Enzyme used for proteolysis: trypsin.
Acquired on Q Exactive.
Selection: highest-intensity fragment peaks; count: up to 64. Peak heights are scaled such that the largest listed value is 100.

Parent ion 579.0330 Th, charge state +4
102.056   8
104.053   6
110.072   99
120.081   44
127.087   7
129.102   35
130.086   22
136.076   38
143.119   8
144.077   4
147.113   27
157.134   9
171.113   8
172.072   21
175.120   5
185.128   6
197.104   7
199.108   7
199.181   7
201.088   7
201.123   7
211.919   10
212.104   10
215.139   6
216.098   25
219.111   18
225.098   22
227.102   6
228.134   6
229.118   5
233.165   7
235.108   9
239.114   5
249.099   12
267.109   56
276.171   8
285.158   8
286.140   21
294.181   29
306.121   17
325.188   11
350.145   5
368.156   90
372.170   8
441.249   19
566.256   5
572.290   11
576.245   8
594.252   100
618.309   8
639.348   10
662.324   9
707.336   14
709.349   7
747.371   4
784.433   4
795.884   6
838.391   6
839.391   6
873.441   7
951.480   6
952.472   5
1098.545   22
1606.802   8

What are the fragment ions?
y1 +K at 147.113 | y2 +F at 294.181 | y3 +F at 441.249 | y4 +M at 572.290 | y5 +H at 709.349 | y6 +E at 838.391 | y7 +L at 951.480 | y8 +F at 1098.545 | y9++ +H at 618.309 | b2 +HE at 267.109 | b3 +T at 368.156 | b5 +PE at 594.252 | b6 +I at 707.336 | y1-H2O at 129.102 | y1-NH3 at 130.086 | y2-H2O at 276.171 | b2-H2O at 249.099 | b3-H2O at 350.145 | b5-H2O at 576.245 | a2 at 239.114 | a5 at 566.256 | int GI-CO at 143.119 | int NG-CO at 144.077 | int GI at 171.113 | int NG at 172.072 | int SH-CO at 197.104 | int TP at 199.108 | int IS at 201.123 | int SH at 225.098 | int PE at 227.102 | int IN at 228.134 | int ING at 285.158 | imm(E) at 102.056 | imm(M) at 104.053 | imm(H) at 110.072 | imm(F) at 120.081

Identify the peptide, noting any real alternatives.
1. HETPEINGISHFLEHMFFK - very strong

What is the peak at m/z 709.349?
The peak at m/z 709.349 is the ion y5, which here means the last 5 residues (HMFFK), charge 1+.

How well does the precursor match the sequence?
Error in ppm: -0.8 (calculated m/z 579.0335).

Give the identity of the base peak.
The m/z 594.252 peak is b5, meaning the first 5 residues (HETPE), charge 1+.